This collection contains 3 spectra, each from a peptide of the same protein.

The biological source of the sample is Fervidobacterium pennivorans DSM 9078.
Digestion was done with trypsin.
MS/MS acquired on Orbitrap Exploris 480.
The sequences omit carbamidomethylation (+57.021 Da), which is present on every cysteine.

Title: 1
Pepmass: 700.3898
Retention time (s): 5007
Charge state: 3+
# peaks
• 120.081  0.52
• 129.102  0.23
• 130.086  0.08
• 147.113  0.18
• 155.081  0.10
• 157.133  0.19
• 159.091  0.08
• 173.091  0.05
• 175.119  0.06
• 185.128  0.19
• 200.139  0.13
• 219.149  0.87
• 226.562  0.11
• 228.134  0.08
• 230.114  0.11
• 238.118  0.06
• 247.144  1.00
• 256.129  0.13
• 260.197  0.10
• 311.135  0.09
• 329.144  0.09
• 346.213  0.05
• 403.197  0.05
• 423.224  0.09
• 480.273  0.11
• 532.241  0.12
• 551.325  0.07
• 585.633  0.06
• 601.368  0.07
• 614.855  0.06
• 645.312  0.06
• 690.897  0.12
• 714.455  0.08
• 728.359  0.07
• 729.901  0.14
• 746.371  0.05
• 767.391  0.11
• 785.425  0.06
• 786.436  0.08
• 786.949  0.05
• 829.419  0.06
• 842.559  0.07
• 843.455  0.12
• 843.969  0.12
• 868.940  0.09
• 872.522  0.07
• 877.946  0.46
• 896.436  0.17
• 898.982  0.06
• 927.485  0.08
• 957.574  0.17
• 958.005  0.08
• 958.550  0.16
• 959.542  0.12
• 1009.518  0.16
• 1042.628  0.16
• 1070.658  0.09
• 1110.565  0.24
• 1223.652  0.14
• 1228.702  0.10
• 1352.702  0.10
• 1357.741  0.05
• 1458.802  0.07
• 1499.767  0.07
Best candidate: LATQNLTEWGLIDRVELK
Probability correct: 99%
Peak assignments:
129.102  y1-H2O
185.128  b2
157.133  a2
147.113  y1
1042.628  y9
729.901  y12^2+
843.455  y14^2+
1228.702  y10
260.197  y2
786.436  y13^2+
130.086  y1-NH3
958.005  y16^2+
159.091  Imm-W
872.522  y7
1458.802  y12
614.855  y10^2+
898.982  y15-NH3^2+
1357.741  y11

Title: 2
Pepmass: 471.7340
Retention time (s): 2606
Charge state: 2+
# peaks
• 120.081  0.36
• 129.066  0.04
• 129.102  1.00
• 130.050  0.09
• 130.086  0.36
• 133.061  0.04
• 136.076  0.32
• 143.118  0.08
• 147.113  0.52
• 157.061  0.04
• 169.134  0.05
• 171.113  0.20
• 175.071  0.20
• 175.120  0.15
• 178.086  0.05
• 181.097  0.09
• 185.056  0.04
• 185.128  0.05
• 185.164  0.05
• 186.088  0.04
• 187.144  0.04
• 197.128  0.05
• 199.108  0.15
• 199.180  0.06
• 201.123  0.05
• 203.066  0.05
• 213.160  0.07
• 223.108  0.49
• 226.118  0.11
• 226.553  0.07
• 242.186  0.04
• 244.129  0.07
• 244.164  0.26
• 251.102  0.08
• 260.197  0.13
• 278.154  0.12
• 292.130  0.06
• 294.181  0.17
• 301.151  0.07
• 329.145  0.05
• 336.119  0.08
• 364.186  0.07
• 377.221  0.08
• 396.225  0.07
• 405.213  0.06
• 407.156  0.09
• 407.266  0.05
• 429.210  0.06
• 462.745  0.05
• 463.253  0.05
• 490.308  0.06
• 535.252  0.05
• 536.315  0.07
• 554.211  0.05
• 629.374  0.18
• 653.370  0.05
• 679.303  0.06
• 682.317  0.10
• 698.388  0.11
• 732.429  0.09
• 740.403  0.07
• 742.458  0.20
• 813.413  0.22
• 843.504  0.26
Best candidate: DSSYIVMK
Probability correct: 99%
Peak assignments:
129.102  y1-H2O
147.113  y1
130.086  y1-NH3
136.076  Imm-Y
175.071  a2
278.154  y2
377.221  y3
364.186  internal SYI
740.403  y6
490.308  y4
405.213  y7-H2O^2+
653.370  y5
463.253  internal SYIV
203.066  b2
185.056  b2-H2O

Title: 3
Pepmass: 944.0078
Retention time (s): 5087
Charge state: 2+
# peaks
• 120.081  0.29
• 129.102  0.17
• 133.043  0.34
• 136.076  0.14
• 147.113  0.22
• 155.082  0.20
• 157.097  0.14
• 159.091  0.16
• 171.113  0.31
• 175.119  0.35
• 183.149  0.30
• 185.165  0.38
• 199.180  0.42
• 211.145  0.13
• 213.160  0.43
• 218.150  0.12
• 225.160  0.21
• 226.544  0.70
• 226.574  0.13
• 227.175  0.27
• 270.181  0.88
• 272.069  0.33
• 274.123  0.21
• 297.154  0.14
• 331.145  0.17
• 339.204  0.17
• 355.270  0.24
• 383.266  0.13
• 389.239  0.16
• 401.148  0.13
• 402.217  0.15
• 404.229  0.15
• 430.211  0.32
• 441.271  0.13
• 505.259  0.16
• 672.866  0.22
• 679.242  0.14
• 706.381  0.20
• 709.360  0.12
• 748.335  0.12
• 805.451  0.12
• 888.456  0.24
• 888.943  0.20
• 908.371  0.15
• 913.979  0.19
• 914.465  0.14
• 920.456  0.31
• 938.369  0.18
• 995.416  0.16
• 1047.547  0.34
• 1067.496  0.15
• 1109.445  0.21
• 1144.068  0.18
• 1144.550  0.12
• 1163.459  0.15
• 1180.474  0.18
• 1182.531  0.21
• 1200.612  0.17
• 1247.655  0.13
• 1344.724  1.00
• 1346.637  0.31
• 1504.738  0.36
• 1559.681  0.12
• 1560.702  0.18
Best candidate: IGVICPTVNQVSMVLEK
Probability correct: 99%
Peak assignments:
1344.724  y12
270.181  b3
1504.738  y13
133.043  Imm-C(cam)
1047.547  y9
430.211  internal GVIC
171.113  b2
355.270  a4
672.866  y12^2+
147.113  y1
706.381  y6
129.102  y1-H2O
389.239  y3
383.266  b4
1247.655  y11
805.451  y7

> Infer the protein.
tRNA (adenine(58)-N(1))-methyltransferase TrmI (Ferpe_1947, H9UEQ3).

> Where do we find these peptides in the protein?
DSSYIVMK (86-93), LATQNLTEWGLIDRVELK (138-155), IGVICPTVNQVSMVLEK (195-211).

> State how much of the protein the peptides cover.
43/289 residues (15%).